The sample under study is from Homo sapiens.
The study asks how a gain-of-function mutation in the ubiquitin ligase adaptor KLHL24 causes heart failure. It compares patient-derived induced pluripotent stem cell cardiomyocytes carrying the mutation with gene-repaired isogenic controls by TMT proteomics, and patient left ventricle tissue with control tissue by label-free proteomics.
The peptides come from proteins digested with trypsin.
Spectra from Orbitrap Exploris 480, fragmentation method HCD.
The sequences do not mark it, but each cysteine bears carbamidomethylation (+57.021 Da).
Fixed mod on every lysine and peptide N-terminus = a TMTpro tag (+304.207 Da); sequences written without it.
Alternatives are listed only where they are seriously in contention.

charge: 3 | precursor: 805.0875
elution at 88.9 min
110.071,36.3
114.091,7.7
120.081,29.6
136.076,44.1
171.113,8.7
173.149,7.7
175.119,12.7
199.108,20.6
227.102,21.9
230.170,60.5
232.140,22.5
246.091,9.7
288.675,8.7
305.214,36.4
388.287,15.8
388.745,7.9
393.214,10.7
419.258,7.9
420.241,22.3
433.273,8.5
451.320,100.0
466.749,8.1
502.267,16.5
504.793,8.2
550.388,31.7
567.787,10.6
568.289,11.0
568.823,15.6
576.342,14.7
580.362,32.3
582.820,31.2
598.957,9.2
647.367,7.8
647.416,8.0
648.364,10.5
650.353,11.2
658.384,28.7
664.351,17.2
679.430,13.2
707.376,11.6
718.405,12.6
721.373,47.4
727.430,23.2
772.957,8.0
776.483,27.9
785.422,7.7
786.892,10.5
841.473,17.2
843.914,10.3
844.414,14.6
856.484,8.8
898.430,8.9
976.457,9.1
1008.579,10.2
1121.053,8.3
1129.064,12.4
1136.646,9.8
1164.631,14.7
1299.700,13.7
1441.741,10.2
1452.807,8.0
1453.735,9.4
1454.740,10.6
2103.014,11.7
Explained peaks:
mz,ion
451.32,y1+
580.36,y2+
727.43,y3+
841.47,y4+
420.24,b1+
576.34,b2+
288.68,b2++
1164.63,b7+
582.82,b7++
664.35,b8++
1441.74,b9+
721.37,b9++
786.89,b10++
843.91,b11++
658.38,b3-NH3+
856.48,b5-NH3+
647.42,a3+
171.11,int PT-CO
199.11,int PT
246.09,int NM
120.08,Imm-F
136.08,Imm-Y
305.21,cleaved tag
844.41,b11++ isotope
Match: DRVPTYQYNMNFEK
Probability correct: 99%
Modified residues: only the fixed ones | Error: +0.6 ppm | Backbone bonds with an ion: 9 of 13 | Protein: Caspase-7 (CASP7, P55210) | Taxon: Homo sapiens | Neutral mass: 2412.241 Da | Order not shown by the fragments: V3-Q7